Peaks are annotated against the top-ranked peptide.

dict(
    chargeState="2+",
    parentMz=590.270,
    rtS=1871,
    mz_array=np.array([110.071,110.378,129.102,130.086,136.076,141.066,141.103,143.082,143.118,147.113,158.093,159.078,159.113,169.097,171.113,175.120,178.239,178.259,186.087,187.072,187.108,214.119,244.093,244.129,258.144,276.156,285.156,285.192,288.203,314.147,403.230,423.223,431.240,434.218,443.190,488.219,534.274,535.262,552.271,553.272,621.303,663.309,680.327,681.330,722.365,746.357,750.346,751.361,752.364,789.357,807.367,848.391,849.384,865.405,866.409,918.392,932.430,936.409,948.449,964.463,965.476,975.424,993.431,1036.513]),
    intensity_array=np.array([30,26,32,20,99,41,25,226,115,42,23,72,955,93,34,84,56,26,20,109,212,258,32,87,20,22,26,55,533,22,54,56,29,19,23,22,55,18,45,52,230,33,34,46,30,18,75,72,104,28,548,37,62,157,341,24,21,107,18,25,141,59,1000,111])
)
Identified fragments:
y1 +R 175.120
y2 +I 288.203
y3 +D 403.230
y4 +M 534.274
y5 +S 621.303
y6 +E 750.346
y7 +G 807.367
y8 +E 936.409
y9 +G 993.431
b2 +SV 187.108
b3 +G 244.129
y1-NH3 158.093
y7-H2O 789.357
y8-H2O 918.392
y9-H2O 975.424
y9-H2O++ 488.219
b2-H2O 169.097
a2 159.113
internal GE-CO 159.078
internal GE 187.072
internal GEG 244.093
Peptide candidates:
* SVGEGESMDIR - 0.99
PTMs: none; Calculated mass: 1178.5238 Da; Protein match: Cell shape-determining protein MreB (mreB, Q2RFY6); Measured neutral mass: 1178.525 Da
Looks chimeric with: AAAVNAQEFEK, 2+, precursor 589.30. Ions: b2 143.082, y1 147.113, b3 214.119, y2 276.156, y3 423.223, y4 552.271, y5 680.327, y6 751.361, y7 865.405

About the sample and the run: This one is from Moorella thermoacetica ATCC 39073. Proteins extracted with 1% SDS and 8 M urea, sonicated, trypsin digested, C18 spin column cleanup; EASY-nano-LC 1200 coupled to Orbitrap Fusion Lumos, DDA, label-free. Recorded for this sample: strain: ATCC 39073. Digestion protease: trypsin. Acquired on Orbitrap Fusion Lumos with HCD.